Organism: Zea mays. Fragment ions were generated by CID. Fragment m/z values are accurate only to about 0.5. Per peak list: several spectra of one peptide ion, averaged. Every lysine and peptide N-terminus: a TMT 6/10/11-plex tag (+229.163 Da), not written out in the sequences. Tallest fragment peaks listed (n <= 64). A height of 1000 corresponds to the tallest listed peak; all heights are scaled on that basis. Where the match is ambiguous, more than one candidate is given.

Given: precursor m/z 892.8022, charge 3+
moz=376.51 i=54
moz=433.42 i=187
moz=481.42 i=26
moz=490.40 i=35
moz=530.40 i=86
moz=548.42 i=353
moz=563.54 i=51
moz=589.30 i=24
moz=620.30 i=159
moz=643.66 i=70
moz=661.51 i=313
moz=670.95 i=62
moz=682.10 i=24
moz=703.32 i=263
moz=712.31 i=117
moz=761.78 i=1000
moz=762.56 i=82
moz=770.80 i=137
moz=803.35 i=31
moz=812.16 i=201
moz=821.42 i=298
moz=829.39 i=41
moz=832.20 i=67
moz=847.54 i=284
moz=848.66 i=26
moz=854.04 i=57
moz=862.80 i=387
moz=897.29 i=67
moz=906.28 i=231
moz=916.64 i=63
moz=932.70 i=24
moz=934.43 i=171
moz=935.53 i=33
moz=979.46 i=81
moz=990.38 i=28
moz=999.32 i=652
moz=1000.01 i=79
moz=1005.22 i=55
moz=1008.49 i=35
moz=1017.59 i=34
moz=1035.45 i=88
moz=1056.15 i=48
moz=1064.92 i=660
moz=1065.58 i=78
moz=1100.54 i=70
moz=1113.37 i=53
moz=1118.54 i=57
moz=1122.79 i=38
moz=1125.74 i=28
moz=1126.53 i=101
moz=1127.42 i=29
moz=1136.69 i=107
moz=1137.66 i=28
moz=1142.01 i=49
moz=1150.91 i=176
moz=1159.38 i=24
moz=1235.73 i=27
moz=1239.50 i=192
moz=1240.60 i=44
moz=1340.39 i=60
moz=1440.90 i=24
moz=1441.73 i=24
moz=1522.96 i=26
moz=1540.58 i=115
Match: DTNGSQFFITTVTTSWLDGK (prob. 0.99)
Calculated monoisotopic mass: 2675.3848 Da
Cleavages seen: 14 of 19
Order not shown by the fragments: D1-Q6
Peak labels: b(12)-H2O++ at 761.78, b(17)++ at 1064.92, b(16)-H2O++ at 999.32, b(14)-H2O++ at 862.80, y(3) at 548.42, y(4) at 661.51, b(13)++ at 821.42, y(5) at 847.54, b(9) at 1239.50, y(2) at 433.42, b(19)++ at 1150.91, y(6) at 934.43, b(9)++ at 620.30, b(12)++ at 770.80, b(11)-H2O++ at 712.31, b(12) at 1540.58, y(8) at 1136.69, b(8) at 1126.53, y(7) at 1035.45, y(3)-H2O at 530.40, b(7) at 979.46, b(6) at 832.20, y(6)-H2O at 916.64, b(10)++ at 670.95, y(8)-H2O at 1118.54, b(19)-H2O++ at 1142.01, b(17)-H2O++ at 1056.15, b(9) M+1 at 1240.60, y(5)-H2O at 829.39, b(18)++ at 1122.79, b(16)++ at 1008.49, y(7)-H2O at 1017.59, y(6) M+1 at 935.53, b(8) M+1 at 1127.42, y(8) M+1 at 1137.66, y(9) at 1235.73, y(5) M+1 at 848.66